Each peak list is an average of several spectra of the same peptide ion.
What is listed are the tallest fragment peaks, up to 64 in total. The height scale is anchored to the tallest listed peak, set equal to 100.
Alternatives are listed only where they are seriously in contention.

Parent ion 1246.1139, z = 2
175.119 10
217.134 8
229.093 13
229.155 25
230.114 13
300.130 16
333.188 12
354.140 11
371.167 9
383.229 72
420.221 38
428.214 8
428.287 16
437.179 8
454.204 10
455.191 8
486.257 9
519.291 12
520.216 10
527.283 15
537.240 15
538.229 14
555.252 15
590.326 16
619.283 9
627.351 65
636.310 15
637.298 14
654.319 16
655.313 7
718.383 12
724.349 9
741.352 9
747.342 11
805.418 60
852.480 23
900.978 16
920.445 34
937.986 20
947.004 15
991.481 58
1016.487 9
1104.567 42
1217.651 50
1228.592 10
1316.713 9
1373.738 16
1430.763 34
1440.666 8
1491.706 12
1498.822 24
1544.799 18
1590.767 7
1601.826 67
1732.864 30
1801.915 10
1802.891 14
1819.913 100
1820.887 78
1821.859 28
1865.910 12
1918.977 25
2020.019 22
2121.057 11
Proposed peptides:
- NGGAATTVSMGNGGVLLADSGAAVSGTR (0.99)
Chemical formula: C100H171N33O39S | Matched intensity: 63%
Ion assignments:
| m/z | ion |
|---|---|
| 1819.91 | y(20) |
| 1820.89 | y(20) isotope |
| 1601.83 | y(18) |
| 805.42 | y(9) |
| 991.48 | y(11) |
| 1217.65 | y(13) |
| 1104.57 | y(12) |
| 420.22 | y(4) |
| 920.45 | y(10) |
| 1430.76 | y(16) |
| 1732.86 | y(19) |
| 1918.98 | y(21) |
| 2020.02 | y(22) |
| 1544.80 | y(17) |
| 1373.74 | y(15) |
| 590.33 | y(6) |
| 654.32 | b(8)-H2O |
| 300.13 | b(4) |
| 555.25 | b(7)-H2O |
| 1802.89 | y(20)-NH3 |
| 229.09 | b(3) |
| 718.38 | y(8) |
| 519.29 | y(5) |
| 333.19 | y(3) |
| 354.14 | b(5)-NH3 |
| 2121.06 | y(23) |
| 454.20 | b(6)-H2O |
| 175.12 | y(1) |
| 1316.71 | y(14) |
| 371.17 | b(5) |
| 741.35 | b(9)-H2O |
| 455.19 | b(6)-NH3 |
| 655.31 | b(8)-NH3 |

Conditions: Sample source (organism): Escherichia coli. Fragmentation | HCD.